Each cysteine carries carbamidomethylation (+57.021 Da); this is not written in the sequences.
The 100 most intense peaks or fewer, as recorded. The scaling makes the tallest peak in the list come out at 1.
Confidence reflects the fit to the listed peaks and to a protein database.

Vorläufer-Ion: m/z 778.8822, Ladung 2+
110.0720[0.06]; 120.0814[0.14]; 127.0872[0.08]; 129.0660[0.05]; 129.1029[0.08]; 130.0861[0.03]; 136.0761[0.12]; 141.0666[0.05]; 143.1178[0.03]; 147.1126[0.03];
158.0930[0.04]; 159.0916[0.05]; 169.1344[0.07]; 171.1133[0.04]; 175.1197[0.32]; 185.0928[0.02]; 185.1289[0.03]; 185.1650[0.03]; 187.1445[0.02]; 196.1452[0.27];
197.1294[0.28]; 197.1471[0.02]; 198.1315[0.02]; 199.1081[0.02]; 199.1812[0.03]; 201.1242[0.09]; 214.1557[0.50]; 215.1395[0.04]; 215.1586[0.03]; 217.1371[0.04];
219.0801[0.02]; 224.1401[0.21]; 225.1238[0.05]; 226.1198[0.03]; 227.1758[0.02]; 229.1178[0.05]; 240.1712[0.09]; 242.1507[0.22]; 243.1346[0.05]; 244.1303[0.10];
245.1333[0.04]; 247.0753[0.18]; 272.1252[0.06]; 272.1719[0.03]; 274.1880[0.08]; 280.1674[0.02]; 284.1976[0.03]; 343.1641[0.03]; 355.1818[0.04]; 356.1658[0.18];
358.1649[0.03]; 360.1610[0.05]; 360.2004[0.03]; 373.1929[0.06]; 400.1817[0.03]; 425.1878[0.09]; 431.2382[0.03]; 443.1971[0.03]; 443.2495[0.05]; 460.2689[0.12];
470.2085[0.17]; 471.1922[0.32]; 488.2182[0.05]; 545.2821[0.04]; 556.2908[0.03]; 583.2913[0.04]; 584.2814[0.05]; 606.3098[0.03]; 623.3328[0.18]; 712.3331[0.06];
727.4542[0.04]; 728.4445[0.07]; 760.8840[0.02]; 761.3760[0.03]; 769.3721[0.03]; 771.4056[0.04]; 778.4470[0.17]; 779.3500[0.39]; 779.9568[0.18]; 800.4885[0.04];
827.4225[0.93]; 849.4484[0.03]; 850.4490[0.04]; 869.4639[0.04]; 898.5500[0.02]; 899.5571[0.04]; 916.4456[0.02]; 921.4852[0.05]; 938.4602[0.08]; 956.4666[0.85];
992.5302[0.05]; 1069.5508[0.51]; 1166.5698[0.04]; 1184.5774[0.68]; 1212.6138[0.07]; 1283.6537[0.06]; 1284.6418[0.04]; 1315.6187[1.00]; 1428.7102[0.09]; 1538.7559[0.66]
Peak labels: 120.08 imm F, 136.08 imm Y, 158.09 y1-NH3, 159.09 imm W, 175.12 y1, 201.12 DL-CO internal, 214.16 a2, 215.14 LE-CO internal, 215.16 a2 13C, 217.14 LM-CO internal, 219.08 MD-CO internal, 224.14 b2-H2O, 225.12 b2-NH3, 229.12 DL internal, 242.15 b2, 243.13 LE internal, 245.13 LM internal, 247.08 MD internal, 274.19 y2, 355.18 b3-H2O, 356.17 b3-NH3, 358.16 DLE internal, 360.16 LMD internal, 373.19 b3, 460.27 y3, 470.21 b4-H2O, 471.19 b4-NH3, 488.22 b4, 583.29 b5-H2O, 584.28 b5-NH3, 606.31 y4-NH3, 623.33 y4, 712.33 b6-H2O, 827.42 y6, 938.46 y7-H2O, 956.47 y7, 1069.55 y8, 1166.57 y9-H2O, 1184.58 y9, 1315.62 y10, 1428.71 y11
Peptide matches: {"QLMDLEGFYWVR": "very strong, 99%"}
Modified residues: none
Chemical formula: C73H105N17O19S
Calculated mass: 1555.7493 Da
Matched intensity: 66%
Cleavages seen: 10 of 11
Measured neutral mass: 1555.750 Da
Order not shown by the fragments: G7-F8

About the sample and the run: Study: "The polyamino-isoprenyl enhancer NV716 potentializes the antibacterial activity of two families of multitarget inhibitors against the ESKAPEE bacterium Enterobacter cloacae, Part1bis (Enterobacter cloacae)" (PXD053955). In terms of species, the sample is from Enterobacter cloacae. Sample details: strain: ATCC 23355; material: cell lysate; extract: streptavidin enrichment of click-labelled proteins. The peptides come from proteins digested with trypsin. Acquired on Q Exactive Plus. These are deconvoluted peaks, so an ion of higher charge, the precursor included, can appear at its 1+ m/z.